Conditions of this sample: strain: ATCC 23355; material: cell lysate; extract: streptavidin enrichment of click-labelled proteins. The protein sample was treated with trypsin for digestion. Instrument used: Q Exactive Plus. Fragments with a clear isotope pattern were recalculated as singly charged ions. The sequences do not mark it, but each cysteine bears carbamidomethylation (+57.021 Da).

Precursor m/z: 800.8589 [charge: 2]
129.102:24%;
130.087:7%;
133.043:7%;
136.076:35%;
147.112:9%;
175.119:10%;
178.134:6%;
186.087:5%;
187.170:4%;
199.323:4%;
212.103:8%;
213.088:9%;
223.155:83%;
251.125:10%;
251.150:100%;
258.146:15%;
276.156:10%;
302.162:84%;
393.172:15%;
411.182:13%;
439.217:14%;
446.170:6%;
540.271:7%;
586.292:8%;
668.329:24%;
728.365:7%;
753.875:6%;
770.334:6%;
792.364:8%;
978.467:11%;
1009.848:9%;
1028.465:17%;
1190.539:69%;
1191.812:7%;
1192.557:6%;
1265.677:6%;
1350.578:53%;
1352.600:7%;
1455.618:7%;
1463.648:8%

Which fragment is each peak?
mz,ion
251.150,b2+
223.155,a2+
1190.539,y10+
1350.578,y11+
136.076,immonium Y
668.329,y6+
129.102,y1-H2O+
258.146,y2-H2O+
393.172,b3-H2O+
439.217,y3+
411.182,b3+
978.467,y8+
276.156,y2+
147.112,y1+
213.088,internal-PD
1463.648,y12+
540.271,y4+
130.087,y1-NH3+
133.043,immonium C(cam)
770.334,b6+

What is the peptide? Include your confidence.
#1 HLCPDFYGATYEK (almost certain, 99%)